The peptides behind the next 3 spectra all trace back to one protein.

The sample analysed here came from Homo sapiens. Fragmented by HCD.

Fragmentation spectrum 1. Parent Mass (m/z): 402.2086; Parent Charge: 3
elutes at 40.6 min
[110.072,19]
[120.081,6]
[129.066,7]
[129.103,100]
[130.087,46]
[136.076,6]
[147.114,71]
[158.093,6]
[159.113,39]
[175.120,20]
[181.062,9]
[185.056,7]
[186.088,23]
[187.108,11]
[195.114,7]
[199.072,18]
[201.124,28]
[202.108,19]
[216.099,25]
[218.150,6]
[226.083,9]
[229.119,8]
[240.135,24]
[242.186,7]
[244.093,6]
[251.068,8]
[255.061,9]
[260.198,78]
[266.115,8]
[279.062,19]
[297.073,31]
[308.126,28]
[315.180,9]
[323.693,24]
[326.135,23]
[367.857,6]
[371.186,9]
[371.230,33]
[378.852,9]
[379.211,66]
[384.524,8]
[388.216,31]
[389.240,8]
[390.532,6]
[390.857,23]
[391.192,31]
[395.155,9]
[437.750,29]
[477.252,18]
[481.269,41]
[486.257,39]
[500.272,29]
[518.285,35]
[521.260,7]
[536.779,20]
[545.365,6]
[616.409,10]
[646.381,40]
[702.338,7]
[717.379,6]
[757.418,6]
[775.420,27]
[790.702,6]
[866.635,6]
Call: NESVEKEELK
Match probability: 0.99
Fragment ions: y1-H2O (129.103), y2 (260.198), y1 (147.114), y6-H2O++ (379.211), y1-NH3 (130.087), y8++ (481.269), y5 (646.381), int(SV-CO) (159.113), int(VEKE) (486.257), y4 (518.285), y3-H2O (371.230), y6++ (388.216), y4-H2O (500.272), y7++ (437.750), int(VE-CO) (201.124), y6 (775.420), a2 (216.099), y5++ (323.693), y9-H2O++ (536.779), int(SV) (187.108), y5-NH3++ (315.180), b2-H2O (226.083), int(VE) (229.119), y3 (389.240), y2-H2O (242.186), y6-H2O (757.418), b2 (244.093)

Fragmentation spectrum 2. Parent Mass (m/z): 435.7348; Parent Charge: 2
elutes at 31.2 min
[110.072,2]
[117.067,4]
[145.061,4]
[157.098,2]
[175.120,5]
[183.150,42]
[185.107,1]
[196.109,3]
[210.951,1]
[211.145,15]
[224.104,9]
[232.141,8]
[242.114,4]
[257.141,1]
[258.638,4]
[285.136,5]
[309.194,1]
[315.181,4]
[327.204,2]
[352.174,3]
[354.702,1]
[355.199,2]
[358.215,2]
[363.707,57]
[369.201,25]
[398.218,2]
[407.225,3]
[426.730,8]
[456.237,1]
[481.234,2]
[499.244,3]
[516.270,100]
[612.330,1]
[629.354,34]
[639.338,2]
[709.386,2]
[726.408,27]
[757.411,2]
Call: GSPIFHGR
Match probability: 0.99
Fragment ions: y4 (516.270), y6++ (363.707), int(PI-CO) (183.150), y5 (629.354), y6 (726.408), y3 (369.201), int(PI) (211.145), b3-H2O (224.104), y2 (232.141), prec-H2O++ (426.730), y1 (175.120), int(FH) (285.136), a2 (117.067), y5++ (315.181), b2 (145.061), y4++ (258.638), b3 (242.114), y4-NH3 (499.244), y7++ (407.225), y3-NH3 (352.174), H immonium (110.072), a4 (327.204), b4 (355.199), int(PIF) (358.215), y6-NH3 (709.386), y7-H2O++ (398.218), int(FH-CO) (257.141), y5-NH3 (612.330)

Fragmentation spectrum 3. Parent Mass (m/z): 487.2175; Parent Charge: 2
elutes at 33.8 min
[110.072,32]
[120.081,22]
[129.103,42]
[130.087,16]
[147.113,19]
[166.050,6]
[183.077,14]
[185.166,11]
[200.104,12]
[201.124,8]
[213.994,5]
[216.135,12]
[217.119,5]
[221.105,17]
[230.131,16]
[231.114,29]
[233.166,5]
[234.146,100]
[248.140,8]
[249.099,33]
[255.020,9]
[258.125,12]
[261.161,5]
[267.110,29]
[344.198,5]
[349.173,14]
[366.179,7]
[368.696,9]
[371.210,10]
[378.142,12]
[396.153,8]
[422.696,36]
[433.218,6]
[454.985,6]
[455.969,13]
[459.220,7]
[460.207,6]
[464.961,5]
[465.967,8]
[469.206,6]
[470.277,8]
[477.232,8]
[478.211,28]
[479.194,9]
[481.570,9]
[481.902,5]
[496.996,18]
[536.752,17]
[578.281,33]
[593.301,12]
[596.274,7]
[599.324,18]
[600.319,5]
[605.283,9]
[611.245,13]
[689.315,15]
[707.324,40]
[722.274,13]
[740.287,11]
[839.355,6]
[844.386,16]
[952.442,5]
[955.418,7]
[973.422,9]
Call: EHETQDSK
Match probability: 0.99
Fragment ions: y2 (234.146), y1-H2O (129.103), y6 (707.324), y7++ (422.696), y5 (578.281), H immonium (110.072), b2 (267.110), prec-H2O++ (478.211), y1 (147.113), y7 (844.386), y1-NH3 (130.087), y6-H2O (689.315), y3 (349.173), b6-H2O (722.274), b3-H2O (378.142), y2-H2O (216.135), b6 (740.287), b4-H2O (479.194), prec (973.422), b3 (396.153), y4 (477.232), y4-H2O (459.220), y4-NH3 (460.207), y2-NH3 (217.119)

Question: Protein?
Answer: Protein tyrosine phosphatase domain-containing protein 1 (PTPDC1, A2A3K4).

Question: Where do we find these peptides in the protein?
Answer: GSPIFHGR (471-478), EHETQDSK (562-569), NESVEKEELK (601-610).

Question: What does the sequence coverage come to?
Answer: 3% of the protein: 26 of 754 residues.